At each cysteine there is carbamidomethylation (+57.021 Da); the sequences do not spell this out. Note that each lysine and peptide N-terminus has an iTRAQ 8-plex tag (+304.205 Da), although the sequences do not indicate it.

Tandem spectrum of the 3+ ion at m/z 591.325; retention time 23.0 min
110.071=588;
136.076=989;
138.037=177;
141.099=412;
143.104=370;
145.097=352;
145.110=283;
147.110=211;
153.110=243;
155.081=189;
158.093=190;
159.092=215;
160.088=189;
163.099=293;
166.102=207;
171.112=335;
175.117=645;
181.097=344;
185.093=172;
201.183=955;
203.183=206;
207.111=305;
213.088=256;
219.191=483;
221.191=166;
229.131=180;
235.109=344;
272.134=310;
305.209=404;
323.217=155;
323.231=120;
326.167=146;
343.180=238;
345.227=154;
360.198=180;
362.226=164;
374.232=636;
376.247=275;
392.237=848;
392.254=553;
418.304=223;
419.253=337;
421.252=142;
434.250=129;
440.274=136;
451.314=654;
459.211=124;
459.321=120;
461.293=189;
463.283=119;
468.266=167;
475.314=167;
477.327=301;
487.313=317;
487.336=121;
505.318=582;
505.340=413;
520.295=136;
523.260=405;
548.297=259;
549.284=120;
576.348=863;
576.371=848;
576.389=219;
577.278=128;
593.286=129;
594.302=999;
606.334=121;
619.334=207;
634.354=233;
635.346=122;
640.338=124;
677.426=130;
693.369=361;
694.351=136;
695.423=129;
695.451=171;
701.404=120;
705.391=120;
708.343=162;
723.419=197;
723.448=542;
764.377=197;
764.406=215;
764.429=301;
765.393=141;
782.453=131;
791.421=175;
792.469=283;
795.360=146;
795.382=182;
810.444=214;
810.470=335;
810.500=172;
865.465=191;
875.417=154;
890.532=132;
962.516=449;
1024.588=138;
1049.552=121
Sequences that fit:
1) SIAFSPTAVAYANR: 0.99
Bond coverage: 10 of 13
Observed mass: 1770.953 Da
Residues the ladder does not order: S1-A3, A12-N13
Fragment assignments: 594.302 -> y_5 | 136.076 -> Imm-Y | 576.371 -> b_3 | 175.117 -> y_1 | 723.448 -> b_4 | 962.516 -> y_9 | 523.260 -> y_4 | 693.369 -> y_6 | 810.470 -> b_5 | 487.313 -> b_2-H2O | 272.134 -> y_2-NH3 | 477.327 -> a_2 | 792.469 -> b_5-H2O | 764.406 -> y_7 | 865.465 -> y_8 | 158.093 -> y_1-NH3 | 360.198 -> y_3 | 577.278 -> y_5-NH3 | 1049.552 -> y_10

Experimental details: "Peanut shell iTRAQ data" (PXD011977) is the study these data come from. Source species: Arachis hypogaea. Sample details: run type: fraction series; material: shell; extract: high-pH reversed-phase peptide fraction; itraq channels: mixed treatment conditions. For digestion, trypsin was used. Instrument: TripleTOF 5600.